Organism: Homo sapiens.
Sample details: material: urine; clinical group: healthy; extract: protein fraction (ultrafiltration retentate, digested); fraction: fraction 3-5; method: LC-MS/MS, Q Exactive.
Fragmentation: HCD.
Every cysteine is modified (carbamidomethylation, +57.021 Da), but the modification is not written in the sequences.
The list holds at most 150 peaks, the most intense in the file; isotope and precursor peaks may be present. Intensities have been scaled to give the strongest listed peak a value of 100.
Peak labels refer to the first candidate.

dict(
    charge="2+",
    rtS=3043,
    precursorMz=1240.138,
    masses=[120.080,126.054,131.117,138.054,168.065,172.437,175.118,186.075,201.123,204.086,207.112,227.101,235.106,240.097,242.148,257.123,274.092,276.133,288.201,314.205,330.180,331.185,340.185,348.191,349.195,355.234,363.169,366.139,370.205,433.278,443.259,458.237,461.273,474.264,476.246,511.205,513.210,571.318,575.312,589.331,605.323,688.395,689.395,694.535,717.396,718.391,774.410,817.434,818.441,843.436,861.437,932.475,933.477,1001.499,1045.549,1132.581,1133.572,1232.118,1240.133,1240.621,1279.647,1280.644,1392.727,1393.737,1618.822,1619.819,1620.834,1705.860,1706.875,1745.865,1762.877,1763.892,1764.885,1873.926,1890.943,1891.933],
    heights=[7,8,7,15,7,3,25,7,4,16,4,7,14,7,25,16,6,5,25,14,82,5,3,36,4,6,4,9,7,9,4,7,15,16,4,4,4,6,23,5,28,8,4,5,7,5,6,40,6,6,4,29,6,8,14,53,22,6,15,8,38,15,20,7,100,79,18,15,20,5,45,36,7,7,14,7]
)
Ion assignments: y14 = 1618.822; b3-18 = 330.180; y14 13C = 1619.819; y10 = 1132.581; y16 = 1762.877; y7 = 817.434; y11 = 1279.647; b3 = 348.191; y16 13C = 1763.892; y2 = 288.201; y1 = 175.118; internal LQ = 242.148; y5 = 575.312; y12 = 1392.727; y15 13C = 1706.875; y14 13C2 = 1620.834; internal QQ = 257.123; y4 = 474.264; b4 = 461.273; precursor^2 = 1240.133; y15 = 1705.860; y11 13C = 1280.644; y17 = 1890.943; b2 = 235.106; internal SIL = 314.205; y9 = 1045.549; a4 = 433.278; y6 = 688.395; internal PE = 227.101; y12 13C = 1393.737; y17 13C = 1891.933; imm F = 120.080; internal LQQ = 370.205; y16 13C2 = 1764.885; b6 = 717.396; y17-17 = 1873.926; b5-18 = 571.318; b8-18 = 843.436; internal ILQ = 355.234; b7 = 774.410; y7 13C = 818.441; b3-18 13C = 331.185; y16-17 = 1745.865; b5 = 589.331; b8 = 861.437; a2 = 207.112; internal SI = 201.123; a6 = 689.395; b4-18 = 443.259; b3 13C = 349.195; internal PEL = 340.185
Best hit: FSILQQGSPELFSIDELTGEIR
Reliability: 0.99
Could also be: none in contention
Matched intensity: 81% | Protein match: Cadherin-15 (CDH15, P55291) | Species: Homo sapiens | Measured neutral mass: 2478.261 Da | Residues the ladder does not order: F1-S2, P9-E10, I14-D15, G19-E20